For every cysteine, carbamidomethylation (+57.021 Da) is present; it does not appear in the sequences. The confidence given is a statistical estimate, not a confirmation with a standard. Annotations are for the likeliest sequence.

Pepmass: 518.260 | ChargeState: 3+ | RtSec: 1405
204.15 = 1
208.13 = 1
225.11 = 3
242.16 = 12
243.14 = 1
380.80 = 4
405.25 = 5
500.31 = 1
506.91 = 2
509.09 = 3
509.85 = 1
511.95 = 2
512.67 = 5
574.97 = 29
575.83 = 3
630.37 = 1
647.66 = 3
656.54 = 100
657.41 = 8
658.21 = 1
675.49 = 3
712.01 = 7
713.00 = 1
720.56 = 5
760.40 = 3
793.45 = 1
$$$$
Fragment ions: {"204.15": "y2", "760.40": "y7", "380.80": "y7++", "574.97": "y11++", "656.54": "y12++", "720.56": "y13++", "242.16": "b2", "405.25": "b3", "630.37": "b6", "793.45": "b7", "675.49": "b12++", "225.11": "b2-NH3"}
Match: LQYPAGYPSDKEGK (prob. 0.99)
Mods: none
Monoisotopic mass: 1551.7569 Da
Bond coverage: 6 of 13
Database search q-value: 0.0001
Measured neutral mass: 1551.758 Da

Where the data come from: Conditions of this sample: run type: standard; material: synthetic tryptic peptide pool. Fragmentation was carried out by CID, with Orbitrap Fusion ETD as the instrument. Low-resolution MS/MS; allow 0.5 m/z on fragment masses. The sample consists of synthetic peptides.